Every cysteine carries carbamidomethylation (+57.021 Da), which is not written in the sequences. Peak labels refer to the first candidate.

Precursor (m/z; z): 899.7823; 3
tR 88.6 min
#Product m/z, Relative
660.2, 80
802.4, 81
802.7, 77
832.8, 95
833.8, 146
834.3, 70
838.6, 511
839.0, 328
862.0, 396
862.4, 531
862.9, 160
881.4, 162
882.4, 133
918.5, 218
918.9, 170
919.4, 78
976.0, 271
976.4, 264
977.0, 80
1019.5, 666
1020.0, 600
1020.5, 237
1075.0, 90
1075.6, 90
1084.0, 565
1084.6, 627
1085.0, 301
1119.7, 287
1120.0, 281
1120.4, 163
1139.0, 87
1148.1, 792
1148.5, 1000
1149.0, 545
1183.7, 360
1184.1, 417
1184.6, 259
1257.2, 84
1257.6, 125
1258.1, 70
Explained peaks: 862.0 y16²⁺, 918.5 y17²⁺ +L, 976.0 y18²⁺ +D, 1019.5 y19²⁺ +S, 1084.0 y20²⁺ +E, 1119.7 y21²⁺ +A, 1148.5 y22²⁺ +G, 1184.1 y23²⁺ +A, 1257.2 y24²⁺ +F, 838.6 y24³⁺, 660.2 b7, 834.3 a9
Candidate: IAFAGAESDLPASAIEHSEIVDLEGR - fairly high
Molecular formula: C117H185N31O42; Precursor mass error: -1.6 ppm; Cleavages seen: 9 of 25; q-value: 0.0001

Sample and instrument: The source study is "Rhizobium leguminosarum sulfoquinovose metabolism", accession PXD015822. This sample is of Rhizobium cf. leguminosarum origin. Sample conditions: material: whole cell lysate; treatment: sulfoquinovose. The peptides result from digestion with trypsin. Acquisition: CID on LTQ Orbitrap Elite. Fragment masses are of low resolution, good to about 0.5 m/z.